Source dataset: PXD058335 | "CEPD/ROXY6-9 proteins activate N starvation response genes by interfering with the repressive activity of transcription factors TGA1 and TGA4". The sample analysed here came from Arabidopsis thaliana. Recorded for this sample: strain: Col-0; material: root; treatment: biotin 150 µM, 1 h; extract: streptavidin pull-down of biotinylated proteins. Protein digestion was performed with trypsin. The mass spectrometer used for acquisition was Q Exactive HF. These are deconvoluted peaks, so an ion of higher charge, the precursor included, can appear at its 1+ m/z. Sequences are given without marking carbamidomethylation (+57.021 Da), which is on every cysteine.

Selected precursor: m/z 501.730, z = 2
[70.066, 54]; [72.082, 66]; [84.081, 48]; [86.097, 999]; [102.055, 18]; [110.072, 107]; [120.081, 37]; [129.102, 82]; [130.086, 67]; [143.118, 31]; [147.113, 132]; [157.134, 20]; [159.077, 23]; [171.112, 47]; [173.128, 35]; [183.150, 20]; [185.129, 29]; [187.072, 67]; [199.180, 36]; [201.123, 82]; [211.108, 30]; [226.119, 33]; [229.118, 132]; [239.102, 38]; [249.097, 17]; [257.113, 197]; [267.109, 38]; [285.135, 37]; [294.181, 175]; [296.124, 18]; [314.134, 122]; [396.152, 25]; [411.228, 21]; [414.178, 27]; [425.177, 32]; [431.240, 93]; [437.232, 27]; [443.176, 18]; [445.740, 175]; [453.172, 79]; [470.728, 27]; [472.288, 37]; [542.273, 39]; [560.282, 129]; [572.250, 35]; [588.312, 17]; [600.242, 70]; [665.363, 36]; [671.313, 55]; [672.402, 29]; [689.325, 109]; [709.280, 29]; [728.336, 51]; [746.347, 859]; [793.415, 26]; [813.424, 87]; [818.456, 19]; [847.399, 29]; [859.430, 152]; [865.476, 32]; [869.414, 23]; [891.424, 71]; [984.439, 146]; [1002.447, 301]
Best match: [Formyl]-DLGEEHFK
Match confidence: fairly confident, 85%
Not ruled out: n/a
Molecular formula: C44H63N11O16; Explained intensity: 77%; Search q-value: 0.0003; Source protein: Albumin (ALB, P02769); Residues: 37-44; Protein's organism: Bos taurus; Observed mass: 1001.445 Da
Identified fragments: immonium K-NH3 at 84.081; immonium L/I at 86.097; immonium E at 102.055; immonium H at 110.072; immonium F at 120.081; y_1-H2O at 129.102; y_1-NH3 at 130.086; int LG-CO at 143.118; y_1 at 147.113; int GE-CO at 159.077; int LG at 171.112; int GE at 187.072; a_2 at 229.118; b_2-H2O at 239.102; int EH-H2O at 249.097; b_2 at 257.113; int EH at 267.109; int HF at 285.135; y_2 at 294.181; b_3-H2O at 296.124; b_3 at 314.134; int EEH at 396.152; int EHF at 414.178; y_3 at 431.240; b_4 at 443.176; int GEEH at 453.172; y_4-H2O at 542.273; y_4 at 560.282; y_5-H2O at 671.313; y_5 at 689.325; b_6 at 709.280; y_6-H2O at 728.336; y_6 at 746.347; y_7 at 859.430; precursor at 1002.447